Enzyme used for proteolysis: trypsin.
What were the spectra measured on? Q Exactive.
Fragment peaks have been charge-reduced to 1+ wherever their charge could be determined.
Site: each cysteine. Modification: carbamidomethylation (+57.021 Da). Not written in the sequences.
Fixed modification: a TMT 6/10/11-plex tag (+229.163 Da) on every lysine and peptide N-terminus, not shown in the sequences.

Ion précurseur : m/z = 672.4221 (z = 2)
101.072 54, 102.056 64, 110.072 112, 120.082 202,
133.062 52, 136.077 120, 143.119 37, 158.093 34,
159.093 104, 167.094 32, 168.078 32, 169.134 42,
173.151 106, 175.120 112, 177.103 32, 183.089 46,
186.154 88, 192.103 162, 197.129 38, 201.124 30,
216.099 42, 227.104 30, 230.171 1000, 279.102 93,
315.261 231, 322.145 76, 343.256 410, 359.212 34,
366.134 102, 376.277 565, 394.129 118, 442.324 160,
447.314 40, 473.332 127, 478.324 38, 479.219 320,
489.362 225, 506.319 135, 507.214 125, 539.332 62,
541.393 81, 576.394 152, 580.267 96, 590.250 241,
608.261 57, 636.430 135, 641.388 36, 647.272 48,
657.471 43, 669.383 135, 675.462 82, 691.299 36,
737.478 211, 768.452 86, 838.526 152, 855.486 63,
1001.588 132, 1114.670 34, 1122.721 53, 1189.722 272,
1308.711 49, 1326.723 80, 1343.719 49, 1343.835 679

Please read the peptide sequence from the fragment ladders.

For precursor m/z 672.4221 and charge 2+: neutral mass 1342.830 Da.

The y series is read from the C-terminus and starts from water plus a proton (19.018):
y1 376.277: +357.259 = K(+229.16)
y2 489.362: +113.085 = L/I
y3 576.394: +87.032 = S
y4 675.462: +99.068 = V
y5 838.526: +163.064 = Y
y6 1001.588: +163.062 = Y
The last y ion falls 342.25 short of MH+, which corresponds to L/I with the terminal +229.16

The b ladder begins at 1.007 (a proton) and is read from the N-terminus:
b1 343.256: +342.249 = L/I with the terminal +229.16
b2 506.319: +163.063 = Y
b3 669.383: +163.064 = Y
b4 768.452: +99.069 = V
b5 855.486: +87.034 = S
What is left from the last b ion to MH+ less water: 470.34 = possibly K(+229.16) + L/I

The matching sequence is LYYVSLK, which has a calculated mass of 1342.827 Da. These steps cannot tell L from I.

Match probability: 99%
Marked peaks: 136.077: imm. Y; 230.171: intact tag; 315.261: a(1); 343.256: b(1); 376.277: y(1); 478.324: a(2); 489.362: y(2); 506.319: b(2); 576.394: y(3); 641.388: a(3); 669.383: b(3); 675.462: y(4); 768.452: b(4); 838.526: y(5); 855.486: b(5); 1001.588: y(6); 1343.835: prec